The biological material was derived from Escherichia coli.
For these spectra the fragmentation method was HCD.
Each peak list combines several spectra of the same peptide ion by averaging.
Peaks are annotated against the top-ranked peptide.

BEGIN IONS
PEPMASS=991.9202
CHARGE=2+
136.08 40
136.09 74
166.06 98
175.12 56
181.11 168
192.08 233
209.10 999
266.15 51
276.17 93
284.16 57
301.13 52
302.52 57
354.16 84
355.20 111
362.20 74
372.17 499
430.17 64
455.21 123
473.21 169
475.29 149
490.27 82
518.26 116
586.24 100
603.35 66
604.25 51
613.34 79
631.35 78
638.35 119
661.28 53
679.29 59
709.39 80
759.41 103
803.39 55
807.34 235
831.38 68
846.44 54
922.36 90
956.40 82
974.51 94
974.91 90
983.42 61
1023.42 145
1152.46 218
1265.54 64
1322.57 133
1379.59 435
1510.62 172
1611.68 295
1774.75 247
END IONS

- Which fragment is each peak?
  175.12 y1+; 276.17 y2+; 807.34 y6+; 922.36 y7+; 1023.42 y8+; 1152.46 y9+; 1265.54 y10+; 1322.57 y11+; 1379.59 y12+; 1510.62 y13+; 1611.68 y14+; 1774.75 y15+; 956.40 y16++; 209.10 b2+; 372.17 b3+; 473.21 b4+; 604.25 b5+; 661.28 b6+; 831.38 b8+; 354.16 b3-H2O+; 455.21 b4-H2O+; 586.24 b5-H2O+; 181.11 a2+; 803.39 a8+; 983.42 parent-NH3++; 301.13 int HY; 136.08 immonium Y

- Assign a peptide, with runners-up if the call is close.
  AHYTMGGIETDQNC[Carbamidomethyl]ETR
How sure: 99%

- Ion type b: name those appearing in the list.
  b2, b3, b4, b5, b6 and b8.

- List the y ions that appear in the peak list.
  y1, y2, y6, y7, y8, y9, y10, y11, y12, y13, y14, y15 and y16.

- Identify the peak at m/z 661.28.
  Peak at m/z 661.28, assigned b6+: the first 6 residues (AHYTMG), charge 1+.